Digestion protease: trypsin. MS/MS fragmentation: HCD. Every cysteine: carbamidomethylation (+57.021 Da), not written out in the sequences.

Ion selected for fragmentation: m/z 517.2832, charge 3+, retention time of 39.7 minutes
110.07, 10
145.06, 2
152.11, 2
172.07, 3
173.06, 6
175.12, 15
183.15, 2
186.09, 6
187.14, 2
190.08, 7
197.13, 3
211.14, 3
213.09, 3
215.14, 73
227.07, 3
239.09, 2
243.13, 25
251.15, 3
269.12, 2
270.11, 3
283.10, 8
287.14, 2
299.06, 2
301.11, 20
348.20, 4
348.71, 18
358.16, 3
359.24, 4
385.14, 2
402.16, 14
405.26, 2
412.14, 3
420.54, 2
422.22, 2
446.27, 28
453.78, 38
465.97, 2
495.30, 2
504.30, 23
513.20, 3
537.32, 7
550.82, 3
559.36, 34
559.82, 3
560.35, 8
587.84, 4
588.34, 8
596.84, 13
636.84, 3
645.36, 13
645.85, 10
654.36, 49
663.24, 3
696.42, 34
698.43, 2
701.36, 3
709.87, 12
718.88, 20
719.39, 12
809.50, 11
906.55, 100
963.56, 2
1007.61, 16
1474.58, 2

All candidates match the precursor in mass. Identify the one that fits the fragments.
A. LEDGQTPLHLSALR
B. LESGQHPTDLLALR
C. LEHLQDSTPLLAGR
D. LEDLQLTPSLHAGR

(A)
Match counts for b and y ions: 17 for A, 5 for B, 4 for C and 6 for D.

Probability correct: 0.99
Assigned peaks: 110.07 [immonium H], 145.06 [DG-CO internal], 173.06 [DG internal], 175.12 [y1], 183.15 [PL-CO internal], 186.09 [GQ internal], 211.14 [PL internal], 215.14 [a2], 243.13 [b2], 251.15 [LH internal], 269.12 [GQT-H2O internal], 287.14 [GQT internal], 301.11 [DGQ internal], 348.20 [PLH internal], 348.71 [y6^2], 358.16 [b3], 359.24 [y3], 402.16 [DGQT internal], 405.26 [y7^2], 446.27 [y4], 453.78 [y8^2], 495.30 [y9-H2O^2], 504.30 [y9^2], 559.36 [y5], 559.82 [y10-NH3^2], 587.84 [y11-H2O^2], 588.34 [y11-NH3^2], 596.84 [y11^2], 645.36 [y12-H2O^2], 645.85 [y12-NH3^2], 654.36 [y12^2], 696.42 [y6], 709.87 [y13-H2O^2], 718.88 [y13^2], 809.50 [y7], 906.55 [y8], 1007.61 [y9]